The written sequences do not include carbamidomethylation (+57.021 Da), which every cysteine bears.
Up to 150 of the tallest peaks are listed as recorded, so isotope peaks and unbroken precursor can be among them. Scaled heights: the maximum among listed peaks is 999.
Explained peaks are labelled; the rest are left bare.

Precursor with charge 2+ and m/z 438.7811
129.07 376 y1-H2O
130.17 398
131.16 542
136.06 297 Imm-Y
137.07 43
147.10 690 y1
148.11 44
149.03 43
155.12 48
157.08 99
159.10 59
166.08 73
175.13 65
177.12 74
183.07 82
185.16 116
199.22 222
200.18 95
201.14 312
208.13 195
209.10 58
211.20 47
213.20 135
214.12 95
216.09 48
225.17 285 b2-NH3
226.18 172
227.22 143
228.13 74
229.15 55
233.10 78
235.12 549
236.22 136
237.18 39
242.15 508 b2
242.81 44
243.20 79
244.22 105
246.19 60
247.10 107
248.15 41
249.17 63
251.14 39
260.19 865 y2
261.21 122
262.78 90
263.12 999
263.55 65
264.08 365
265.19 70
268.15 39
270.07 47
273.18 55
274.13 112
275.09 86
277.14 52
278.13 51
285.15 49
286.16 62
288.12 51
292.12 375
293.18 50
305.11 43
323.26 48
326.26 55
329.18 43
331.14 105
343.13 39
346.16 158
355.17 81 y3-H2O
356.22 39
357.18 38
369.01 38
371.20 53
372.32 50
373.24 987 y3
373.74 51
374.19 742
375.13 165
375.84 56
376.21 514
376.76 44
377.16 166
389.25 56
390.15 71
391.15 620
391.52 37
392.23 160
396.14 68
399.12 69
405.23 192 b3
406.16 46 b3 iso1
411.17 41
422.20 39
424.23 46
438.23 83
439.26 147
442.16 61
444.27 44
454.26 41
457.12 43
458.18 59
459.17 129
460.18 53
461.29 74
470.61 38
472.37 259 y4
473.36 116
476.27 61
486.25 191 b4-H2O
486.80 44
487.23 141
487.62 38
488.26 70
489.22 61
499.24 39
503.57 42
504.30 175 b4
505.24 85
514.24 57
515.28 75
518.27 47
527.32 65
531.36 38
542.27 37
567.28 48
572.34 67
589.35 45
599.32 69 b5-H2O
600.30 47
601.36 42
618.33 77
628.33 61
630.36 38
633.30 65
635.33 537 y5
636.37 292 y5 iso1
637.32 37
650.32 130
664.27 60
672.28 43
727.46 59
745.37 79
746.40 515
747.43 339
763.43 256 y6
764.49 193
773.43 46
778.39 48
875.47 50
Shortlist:
#1 IQYVLLK 99%
Modifications: none
Formula: C43H73N9O10
Backbone bonds with an ion: 6 of 6
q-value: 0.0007
Protein match: D-galactose/methyl-galactoside binding periplasmic protein MglB (Tery_0801, Q117V6)
Species: Trichodesmium erythraeum

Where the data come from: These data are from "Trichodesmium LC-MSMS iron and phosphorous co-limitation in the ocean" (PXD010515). The sample analysed here came from Trichodesmium erythraeum IMS101. Protease for the digest: trypsin. Which instrument? Orbitrap Fusion. Low-resolution MS/MS; allow 0.5 m/z on fragment masses.